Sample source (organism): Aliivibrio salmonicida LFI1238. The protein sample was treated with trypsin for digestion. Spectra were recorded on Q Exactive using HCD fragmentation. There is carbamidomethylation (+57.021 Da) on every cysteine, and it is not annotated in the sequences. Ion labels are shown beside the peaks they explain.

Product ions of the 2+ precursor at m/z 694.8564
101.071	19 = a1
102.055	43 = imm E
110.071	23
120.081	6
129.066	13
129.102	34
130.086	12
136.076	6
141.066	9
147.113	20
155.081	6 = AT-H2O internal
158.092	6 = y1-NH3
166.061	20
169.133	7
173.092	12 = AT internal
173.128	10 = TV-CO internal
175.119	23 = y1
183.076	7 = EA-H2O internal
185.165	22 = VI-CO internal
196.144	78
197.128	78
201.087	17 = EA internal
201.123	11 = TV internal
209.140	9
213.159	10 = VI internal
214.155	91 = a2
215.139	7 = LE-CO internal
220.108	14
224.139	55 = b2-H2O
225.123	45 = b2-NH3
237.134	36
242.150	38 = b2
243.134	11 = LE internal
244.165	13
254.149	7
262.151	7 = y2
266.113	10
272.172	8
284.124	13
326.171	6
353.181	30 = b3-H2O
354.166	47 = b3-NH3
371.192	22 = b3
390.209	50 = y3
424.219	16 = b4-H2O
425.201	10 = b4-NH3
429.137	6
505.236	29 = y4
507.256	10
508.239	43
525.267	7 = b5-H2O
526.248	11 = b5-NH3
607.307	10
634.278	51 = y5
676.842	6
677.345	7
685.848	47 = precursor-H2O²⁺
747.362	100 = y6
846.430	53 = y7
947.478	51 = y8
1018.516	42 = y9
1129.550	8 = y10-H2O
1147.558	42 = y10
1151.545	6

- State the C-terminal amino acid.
  That is arginine (R).

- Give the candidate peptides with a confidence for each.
  1) QLEATVIEDQSR, probability 99%

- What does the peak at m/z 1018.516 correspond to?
  The annotation at m/z 1018.516 is y9, which stands for the last 9 residues (ATVIEDQSR), charge 1+.

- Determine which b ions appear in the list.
  b2 and b3.